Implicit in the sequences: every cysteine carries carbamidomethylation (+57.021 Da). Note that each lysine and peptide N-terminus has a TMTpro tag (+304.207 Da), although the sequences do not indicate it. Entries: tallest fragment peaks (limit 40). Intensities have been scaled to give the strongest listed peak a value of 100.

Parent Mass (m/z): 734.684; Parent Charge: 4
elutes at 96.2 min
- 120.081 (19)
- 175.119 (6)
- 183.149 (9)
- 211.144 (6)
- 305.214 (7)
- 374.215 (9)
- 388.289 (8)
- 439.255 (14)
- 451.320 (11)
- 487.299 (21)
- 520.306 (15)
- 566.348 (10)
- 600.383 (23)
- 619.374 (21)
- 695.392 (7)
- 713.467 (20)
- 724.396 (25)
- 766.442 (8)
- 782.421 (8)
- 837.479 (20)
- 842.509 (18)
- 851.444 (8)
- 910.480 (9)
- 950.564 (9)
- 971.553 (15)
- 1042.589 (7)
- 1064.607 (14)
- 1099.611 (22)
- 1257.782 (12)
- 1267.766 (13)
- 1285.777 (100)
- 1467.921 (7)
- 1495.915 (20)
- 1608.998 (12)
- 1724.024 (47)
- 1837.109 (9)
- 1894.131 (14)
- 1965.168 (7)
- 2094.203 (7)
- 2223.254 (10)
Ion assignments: {"y1+": 175.12, "y3+": 374.22, "y4+": 487.30, "y5+": 600.38, "y6+": 713.47, "y7+": 842.51, "y8+": 971.55, "y9+": 1042.59, "y10+": 1099.61, "b2+": 520.31, "b3+": 619.37, "b4+": 766.44, "b6+": 1285.78, "b8+": 1495.92, "b9+": 1609.00, "b10+": 1724.02, "b11+": 1837.11, "b12+": 1894.13, "b13+": 1965.17, "b14+": 2094.20, "b15+": 2223.25, "b6-H2O+": 1267.77, "a6+": 1257.78, "a8+": 1467.92, "int PI-CO": 183.15, "int PI": 211.14, "int PILD": 439.26, "immonium F": 120.08, "whole tag": 305.21}
Putative peptide: SQVFSKPILDLGAEELILQAR
How sure: 0.99
Modified residues: only the fixed ones
Elemental formula: C121[13C]14H225N29[15N]4O38
Theoretical neutral mass: 2934.7039 Da
Explained intensity: 79%
Protein match: Armadillo repeat-containing protein 6 (Armc6, A0A9K3Y7P0)
Organism: Rattus norvegicus
Residues whose order the peaks leave open: S1-Q2, S5-K6, P7-I8, Q19-A20
Likely interfering peptide: NFSAIINPPQACILAIGASEDK/4 at m/z 735.16, with y1+ 451.32, y2+ 566.35, y3+ 695.39, b4+ 724.40, y4+ 782.42, b5+ 837.48, y6+ 910.48, b6+ 950.56, b7+ 1064.61

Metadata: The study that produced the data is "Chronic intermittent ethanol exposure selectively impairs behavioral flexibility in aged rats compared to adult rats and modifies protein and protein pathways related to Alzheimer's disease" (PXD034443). Organism(s): Rattus norvegicus. The sample: material: hippocampus; time: young adult (8 weeks old at start); tmt mix: ethanol gavage and water gavage rats; fraction: 12. The protease here was trypsin. Recorded on Q Exactive HF.